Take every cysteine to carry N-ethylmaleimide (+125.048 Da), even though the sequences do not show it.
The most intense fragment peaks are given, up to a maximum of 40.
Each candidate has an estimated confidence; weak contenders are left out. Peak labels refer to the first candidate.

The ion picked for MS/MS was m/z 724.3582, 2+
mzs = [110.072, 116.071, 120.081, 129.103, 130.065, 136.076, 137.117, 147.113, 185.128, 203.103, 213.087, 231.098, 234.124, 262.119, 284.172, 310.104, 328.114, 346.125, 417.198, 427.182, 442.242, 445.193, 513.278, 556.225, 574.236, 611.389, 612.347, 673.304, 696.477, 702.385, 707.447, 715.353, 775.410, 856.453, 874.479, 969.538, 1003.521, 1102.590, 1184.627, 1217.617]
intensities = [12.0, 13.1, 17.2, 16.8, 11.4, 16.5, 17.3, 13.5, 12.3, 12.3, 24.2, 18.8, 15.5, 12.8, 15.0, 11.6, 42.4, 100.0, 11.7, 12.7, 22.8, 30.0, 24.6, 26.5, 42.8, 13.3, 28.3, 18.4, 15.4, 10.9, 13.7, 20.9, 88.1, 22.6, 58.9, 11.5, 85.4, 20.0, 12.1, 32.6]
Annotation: {"y1": 147.113, "y2": 284.172, "y4": 442.242, "y5": 513.278, "y6": 612.347, "y7": 775.410, "y8": 874.479, "y9": 1003.521, "y10": 1102.590, "y11": 1217.617, "b2": 231.098, "b3": 346.125, "b4": 445.193, "b5": 574.236, "b6": 673.304, "y1-H2O": 129.103, "b2-H2O": 213.087, "b3-H2O": 328.114, "b4-H2O": 427.182, "b5-H2O": 556.225, "a1": 116.071, "a2": 203.103, "a4": 417.198, "precursor-H2O++": 715.353, "H immonium": 110.072, "Y immonium": 136.076}
Suggested sequence: (+42.01)-TSDVEVYVASAHK, 85%; else none of these, 15%
Mods: acetylation on the N-terminus | Molecular formula: C63H98N16O23 | Monoisotopic mass: 1446.6991 Da | Precursor mass error: +1.9 ppm | Matched intensity: 80% | Bonds covered: 10 of 12 | Source protein: histidine--tRNA ligase (HisRS, Q8IQX8) | Organism: Drosophila melanogaster

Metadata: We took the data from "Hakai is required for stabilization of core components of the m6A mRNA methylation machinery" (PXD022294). Organism of origin: Drosophila melanogaster. Sample details: strain: S2R+; material: cells; silac mix: Hakai knockdown (heavy) vs lacZ control knockdown (light), forward. The peptides result from digestion with trypsin. Acquisition: HCD on Q Exactive Plus.